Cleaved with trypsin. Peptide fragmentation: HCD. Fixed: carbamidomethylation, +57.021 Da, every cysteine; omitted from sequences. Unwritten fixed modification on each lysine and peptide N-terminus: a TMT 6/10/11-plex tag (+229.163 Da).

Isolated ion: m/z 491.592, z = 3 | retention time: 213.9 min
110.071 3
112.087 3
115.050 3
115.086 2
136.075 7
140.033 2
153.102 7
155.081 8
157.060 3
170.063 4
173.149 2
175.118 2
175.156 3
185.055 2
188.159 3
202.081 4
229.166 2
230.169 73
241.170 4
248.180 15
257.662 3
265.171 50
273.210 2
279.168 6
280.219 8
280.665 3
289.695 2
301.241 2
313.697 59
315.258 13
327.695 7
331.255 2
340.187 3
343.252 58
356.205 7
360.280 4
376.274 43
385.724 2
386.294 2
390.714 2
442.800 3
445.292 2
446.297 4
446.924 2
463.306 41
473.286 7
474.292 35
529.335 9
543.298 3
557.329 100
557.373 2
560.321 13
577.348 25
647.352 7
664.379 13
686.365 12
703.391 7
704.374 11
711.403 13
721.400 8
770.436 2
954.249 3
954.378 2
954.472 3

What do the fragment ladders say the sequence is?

Taking the precursor at m/z 491.592 with its charge of 3+, we get a neutral mass of 1471.754 Da.

y series (read from the C-terminus; start 19.018, water plus a proton):
y1 376.274: +357.256 = K(+229.16)
y2 463.306: +87.032 = S
y3 577.348: +114.042 = N
y4 664.379: +87.031 = S
y5 721.400: +57.021 = G
Spacing between the final y ion and MH+: 751.36 = an unassigned stretch

The b series goes from the N-terminus, and its starting value is a proton (1.007):
b1 343.252: +342.245 = L/I with the terminal +229.16
b2 474.292: +131.040 = M

Joining the ladders at b 474.292 and y 721.400: 278.08 = maybe D + Y, or M + M(+15.99); order not shown

Sequence with mass gaps: LM<278.08>GSNSK. L = Leu or Ile.

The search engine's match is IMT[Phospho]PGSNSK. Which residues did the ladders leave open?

278.08 Da is T[Phospho]P, whose residues add up to 278.067.
The whole peptide comes to 1471.751 Da, against 1471.754 measured.

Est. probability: 0.99
Peak annotations:
int PG 155.08
int SN 202.08
cleaved tag 230.17
y3-NH3++ 280.67
a1 315.26
b1 343.25
y1 376.27
y2-H2O 445.29
a2 446.30
y2 463.31
b2 474.29
b3-H3PO4 557.33
y3-NH3 560.32
y3 577.35
y4-NH3 647.35
y4 664.38
y5-H2O 703.39
y5-NH3 704.37
b5-H3PO4 711.40
y5 721.40